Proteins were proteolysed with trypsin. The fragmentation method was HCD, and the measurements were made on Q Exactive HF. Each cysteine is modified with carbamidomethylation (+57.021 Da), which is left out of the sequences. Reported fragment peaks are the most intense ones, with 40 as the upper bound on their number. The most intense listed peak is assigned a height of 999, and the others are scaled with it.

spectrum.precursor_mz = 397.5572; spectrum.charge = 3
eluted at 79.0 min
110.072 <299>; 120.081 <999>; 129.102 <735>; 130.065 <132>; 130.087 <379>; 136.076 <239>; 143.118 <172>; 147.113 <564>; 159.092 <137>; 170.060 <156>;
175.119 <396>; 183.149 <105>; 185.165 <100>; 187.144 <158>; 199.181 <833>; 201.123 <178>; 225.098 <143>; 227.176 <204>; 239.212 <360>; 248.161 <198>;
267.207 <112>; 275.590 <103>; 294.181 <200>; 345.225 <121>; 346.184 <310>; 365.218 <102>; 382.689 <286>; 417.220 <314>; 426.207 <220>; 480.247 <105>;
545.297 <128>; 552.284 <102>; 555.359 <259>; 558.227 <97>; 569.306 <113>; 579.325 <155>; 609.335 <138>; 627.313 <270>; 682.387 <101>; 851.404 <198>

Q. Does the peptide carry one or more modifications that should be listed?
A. None.

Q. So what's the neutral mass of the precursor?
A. 1189.650 Da, which is the difference m/z − 1.00728 multiplied by 3.

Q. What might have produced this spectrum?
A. ILLSHFDAFK
Confidence: high, 99%
Could also be: nothing close

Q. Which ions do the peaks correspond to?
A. immonium H (110.072), immonium F (120.081), y1-H2O (129.102), y1-NH3 (130.087), y1 (147.113), a2 (199.181), LS internal (201.123), SH internal (225.098), b2 (227.176), y2 (294.181), y3 (365.218), y6²⁺ (382.689), y7²⁺ (426.207), y4 (480.247), y5 (627.313), y7 (851.404)

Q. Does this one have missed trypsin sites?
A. There are none.

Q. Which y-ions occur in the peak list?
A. y1, y2, y3, y4, y5, y6 and y7.